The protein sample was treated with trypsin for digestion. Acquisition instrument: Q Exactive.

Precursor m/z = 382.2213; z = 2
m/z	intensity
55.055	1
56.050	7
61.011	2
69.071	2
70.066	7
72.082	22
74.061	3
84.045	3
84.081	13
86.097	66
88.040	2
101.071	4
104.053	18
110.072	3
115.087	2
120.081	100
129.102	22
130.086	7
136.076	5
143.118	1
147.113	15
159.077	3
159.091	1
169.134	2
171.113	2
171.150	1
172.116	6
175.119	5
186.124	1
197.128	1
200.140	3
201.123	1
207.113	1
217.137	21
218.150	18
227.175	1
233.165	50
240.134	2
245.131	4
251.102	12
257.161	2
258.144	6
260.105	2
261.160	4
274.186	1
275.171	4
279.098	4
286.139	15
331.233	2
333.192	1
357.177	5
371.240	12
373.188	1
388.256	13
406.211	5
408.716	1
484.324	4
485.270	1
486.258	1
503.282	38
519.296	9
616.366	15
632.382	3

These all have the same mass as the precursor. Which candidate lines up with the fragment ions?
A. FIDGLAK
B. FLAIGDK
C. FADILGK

A, FIDGLAK. Tally of matched b and y ions: 7 for A, 4 for B and 2 for C.

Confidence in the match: confident
Fragment ions:
y1 147.113
y2 218.150
y3 331.233
y4 388.256
y5 503.282
y6 616.366
b2 261.160
y1-H2O 129.102
y1-NH3 130.086
y2-H2O 200.140
y2-NH3 201.123
y5-H2O 485.270
y5-NH3 486.258
a2 233.165
internal GL-CO 143.118
internal GL 171.113
internal IDG 286.139
internal DGLA 357.177
imm. K-NH3 84.081
imm. L/I 86.097
imm. D 88.040
imm. F 120.081